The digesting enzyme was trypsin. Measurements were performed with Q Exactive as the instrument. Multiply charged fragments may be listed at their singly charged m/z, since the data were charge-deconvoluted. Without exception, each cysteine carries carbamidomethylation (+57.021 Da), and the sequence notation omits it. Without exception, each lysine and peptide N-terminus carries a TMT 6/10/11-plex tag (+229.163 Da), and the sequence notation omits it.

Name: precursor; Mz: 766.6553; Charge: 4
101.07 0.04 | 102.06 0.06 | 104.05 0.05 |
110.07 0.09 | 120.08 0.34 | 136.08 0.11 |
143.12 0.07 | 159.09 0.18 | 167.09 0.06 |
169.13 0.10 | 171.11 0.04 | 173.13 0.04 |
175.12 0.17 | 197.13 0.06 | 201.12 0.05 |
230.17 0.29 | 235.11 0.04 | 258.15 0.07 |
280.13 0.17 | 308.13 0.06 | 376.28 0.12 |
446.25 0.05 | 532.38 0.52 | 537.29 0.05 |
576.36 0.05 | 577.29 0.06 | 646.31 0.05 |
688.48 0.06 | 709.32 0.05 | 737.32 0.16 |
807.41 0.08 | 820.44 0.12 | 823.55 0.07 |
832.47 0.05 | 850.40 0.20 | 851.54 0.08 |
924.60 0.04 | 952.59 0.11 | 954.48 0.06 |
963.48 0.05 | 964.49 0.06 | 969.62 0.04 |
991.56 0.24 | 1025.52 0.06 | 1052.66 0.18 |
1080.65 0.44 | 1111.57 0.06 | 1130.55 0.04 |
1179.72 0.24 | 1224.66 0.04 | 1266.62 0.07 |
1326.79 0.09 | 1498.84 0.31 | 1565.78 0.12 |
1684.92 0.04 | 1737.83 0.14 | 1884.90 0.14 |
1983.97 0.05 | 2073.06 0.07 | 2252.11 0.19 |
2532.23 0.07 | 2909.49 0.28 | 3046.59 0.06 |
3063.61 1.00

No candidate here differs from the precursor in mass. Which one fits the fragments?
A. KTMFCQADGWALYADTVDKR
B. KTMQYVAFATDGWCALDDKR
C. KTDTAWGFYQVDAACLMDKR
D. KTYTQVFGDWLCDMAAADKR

D, peptide KTYTQVFGDWLCDMAAADKR. Number of matched b and y ions: 5 for A, 7 for B, 5 for C and 18 for D.

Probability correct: 0.99
Peak identities: immonium Q (101.07) | immonium M (104.05) | immonium F (120.08) | immonium Y (136.08) | immonium W (159.09) | y1 (175.12) | whole tag (230.17) | y2 (532.38) | b2 (688.48) | a3 (823.55) | b3 (851.54) | a4 (924.60) | b4 (952.59) | y7 (991.56) | a5 (1052.66) | b5 (1080.65) | b6 (1179.72) | y9 (1266.62) | b7 (1326.79) | b9 (1498.84) | y11 (1565.78) | b10 (1684.92) | y13 (1737.83) | y14 (1884.90) | y15 (1983.97) | b13 (2073.06) | b18 (2532.23) | p (3063.61)